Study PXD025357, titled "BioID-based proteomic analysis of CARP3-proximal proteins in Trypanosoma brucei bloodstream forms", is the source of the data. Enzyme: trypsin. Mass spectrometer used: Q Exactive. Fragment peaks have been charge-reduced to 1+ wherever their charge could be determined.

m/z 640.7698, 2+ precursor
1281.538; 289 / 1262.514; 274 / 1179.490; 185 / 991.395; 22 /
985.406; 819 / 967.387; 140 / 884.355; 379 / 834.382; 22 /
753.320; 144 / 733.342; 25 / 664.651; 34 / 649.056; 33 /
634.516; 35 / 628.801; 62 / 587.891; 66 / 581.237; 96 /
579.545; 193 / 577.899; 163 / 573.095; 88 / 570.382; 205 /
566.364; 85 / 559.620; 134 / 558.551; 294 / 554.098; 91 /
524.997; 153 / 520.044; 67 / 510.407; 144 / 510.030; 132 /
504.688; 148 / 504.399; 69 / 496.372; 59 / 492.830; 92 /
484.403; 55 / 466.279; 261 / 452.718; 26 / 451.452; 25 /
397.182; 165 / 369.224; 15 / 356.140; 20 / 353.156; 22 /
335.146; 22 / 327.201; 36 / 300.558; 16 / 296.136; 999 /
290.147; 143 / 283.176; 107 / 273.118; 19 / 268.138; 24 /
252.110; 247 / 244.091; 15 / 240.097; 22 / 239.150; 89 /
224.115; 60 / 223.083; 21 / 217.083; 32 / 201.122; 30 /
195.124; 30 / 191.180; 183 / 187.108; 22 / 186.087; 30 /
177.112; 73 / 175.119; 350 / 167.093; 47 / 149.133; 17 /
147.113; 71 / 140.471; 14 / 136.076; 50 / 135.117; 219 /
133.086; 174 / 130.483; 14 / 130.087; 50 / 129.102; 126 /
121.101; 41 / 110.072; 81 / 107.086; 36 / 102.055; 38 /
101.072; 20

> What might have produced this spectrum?
1) TH[Carbamidomethyl]TMGGYGEDR - 90%

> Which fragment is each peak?
b2	296.136
y9	985.406
y8	884.355
y1	175.119
y10	1179.490
b3	397.182
y7	753.320
y2	290.147
y9-H2O	967.387
y10-H2O^2	581.237
immonium H	110.072
immonium Y	136.076
immonium E	102.055
a2	268.138
b9	991.395
y2-NH3	273.118